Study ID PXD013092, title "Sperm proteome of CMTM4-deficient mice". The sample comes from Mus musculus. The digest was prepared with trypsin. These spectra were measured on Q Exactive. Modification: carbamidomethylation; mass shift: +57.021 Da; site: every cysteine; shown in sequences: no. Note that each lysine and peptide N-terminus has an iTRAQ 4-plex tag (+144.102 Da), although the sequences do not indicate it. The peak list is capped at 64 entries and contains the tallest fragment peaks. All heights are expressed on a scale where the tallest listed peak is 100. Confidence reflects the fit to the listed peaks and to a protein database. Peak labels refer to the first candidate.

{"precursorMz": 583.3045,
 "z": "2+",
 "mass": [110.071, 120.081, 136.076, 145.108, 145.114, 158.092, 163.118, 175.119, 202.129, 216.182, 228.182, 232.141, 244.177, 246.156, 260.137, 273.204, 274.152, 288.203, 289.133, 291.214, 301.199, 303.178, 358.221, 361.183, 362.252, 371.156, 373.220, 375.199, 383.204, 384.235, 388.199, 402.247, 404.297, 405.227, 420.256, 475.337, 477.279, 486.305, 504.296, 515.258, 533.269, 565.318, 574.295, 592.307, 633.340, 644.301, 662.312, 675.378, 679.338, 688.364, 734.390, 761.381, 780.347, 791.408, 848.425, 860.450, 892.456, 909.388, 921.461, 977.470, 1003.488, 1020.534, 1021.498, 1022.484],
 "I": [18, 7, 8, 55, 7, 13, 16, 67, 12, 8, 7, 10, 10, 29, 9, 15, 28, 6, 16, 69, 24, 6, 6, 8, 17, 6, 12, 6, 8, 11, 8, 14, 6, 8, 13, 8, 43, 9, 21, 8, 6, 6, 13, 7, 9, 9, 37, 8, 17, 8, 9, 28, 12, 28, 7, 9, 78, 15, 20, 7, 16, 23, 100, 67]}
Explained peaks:
175.12 y1 +R
405.23 y3 +VM
504.30 y4 +V
633.34 y5 +E
734.39 y6 +T
791.41 y7 +G
892.46 y8 +T
274.15 b1 +E
375.20 b2 +T
533.27 b4 +GT
662.31 b5 +E
761.38 b6 +V
860.45 b7 +V
158.09 y1-NH3
289.13 y2-NH3
388.20 y3-NH3
515.26 b4-H2O
644.30 b5-H2O
246.16 a1
574.30 parent-H2O^2+
145.11 tag ion
Best hit: ETGTEVVMR (near certain, 99%)
Modified residues: only the fixed ones | Elemental formula: C45[13C]3H84N13[15N]O17S | Explained intensity: 41% | Bond coverage: 8 of 8 | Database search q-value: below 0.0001 | From protein: Mitochondrial transcription rescue factor 1 (Mtres1, Q9CQF4) | Precursor neutral mass: 1164.594 Da | Stretches of unproven order: none